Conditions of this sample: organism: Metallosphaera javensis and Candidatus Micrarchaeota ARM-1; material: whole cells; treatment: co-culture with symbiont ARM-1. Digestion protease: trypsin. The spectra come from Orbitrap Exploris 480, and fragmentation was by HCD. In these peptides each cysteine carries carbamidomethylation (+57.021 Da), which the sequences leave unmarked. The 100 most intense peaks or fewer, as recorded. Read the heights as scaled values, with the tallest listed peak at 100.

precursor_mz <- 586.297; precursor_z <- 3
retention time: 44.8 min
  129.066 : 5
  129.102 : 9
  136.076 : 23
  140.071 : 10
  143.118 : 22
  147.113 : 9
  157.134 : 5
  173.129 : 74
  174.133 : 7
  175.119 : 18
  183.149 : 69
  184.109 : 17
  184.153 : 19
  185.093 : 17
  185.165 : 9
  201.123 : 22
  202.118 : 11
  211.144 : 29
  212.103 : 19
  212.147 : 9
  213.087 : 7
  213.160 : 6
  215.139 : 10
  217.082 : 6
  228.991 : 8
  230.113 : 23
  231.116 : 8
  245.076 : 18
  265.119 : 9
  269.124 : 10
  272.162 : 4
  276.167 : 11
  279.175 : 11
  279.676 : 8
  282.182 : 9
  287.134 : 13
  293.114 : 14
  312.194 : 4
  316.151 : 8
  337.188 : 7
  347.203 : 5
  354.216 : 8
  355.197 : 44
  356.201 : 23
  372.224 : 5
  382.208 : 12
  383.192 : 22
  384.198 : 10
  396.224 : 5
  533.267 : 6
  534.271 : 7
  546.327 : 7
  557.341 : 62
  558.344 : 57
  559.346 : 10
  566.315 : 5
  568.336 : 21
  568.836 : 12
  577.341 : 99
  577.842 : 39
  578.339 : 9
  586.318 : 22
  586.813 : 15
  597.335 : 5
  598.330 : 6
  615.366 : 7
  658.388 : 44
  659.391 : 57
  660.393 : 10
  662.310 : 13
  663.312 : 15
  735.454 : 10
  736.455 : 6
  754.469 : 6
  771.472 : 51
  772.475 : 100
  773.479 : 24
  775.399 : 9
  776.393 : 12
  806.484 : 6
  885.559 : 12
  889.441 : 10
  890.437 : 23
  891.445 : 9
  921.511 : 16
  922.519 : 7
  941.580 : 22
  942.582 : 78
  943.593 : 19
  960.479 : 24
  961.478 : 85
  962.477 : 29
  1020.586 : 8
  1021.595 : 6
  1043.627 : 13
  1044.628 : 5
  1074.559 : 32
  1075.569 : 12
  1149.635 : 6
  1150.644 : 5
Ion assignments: a_2 at 173.129 | immonium Y at 136.076 | b_2 at 201.123 | y_9 at 921.511 | y_7 at 735.454 | y_1-H2O at 129.102 | y_1 at 147.113 | b_3 at 316.151 | y_10 at 1020.586 | a_2 isotope at 174.133 | y_9 isotope at 922.519 | y_7 isotope at 736.455 | y_11 at 1149.635 | y_10 isotope at 1021.595 | y_8 at 806.484 | y_11-H2O++ at 566.315 | y_11 isotope at 1150.644 | y_3-NH3 at 272.162
Best hit: SLDEYEVDAPHVIAAK
Conf.: 90%
Also possible: none
Modifications: none
Chemical formula: C78H121N19O27
Backbone bonds with an ion: 8 of 15
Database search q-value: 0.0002
Order taken from the database: S1-L2, E4-Y5, P10-A15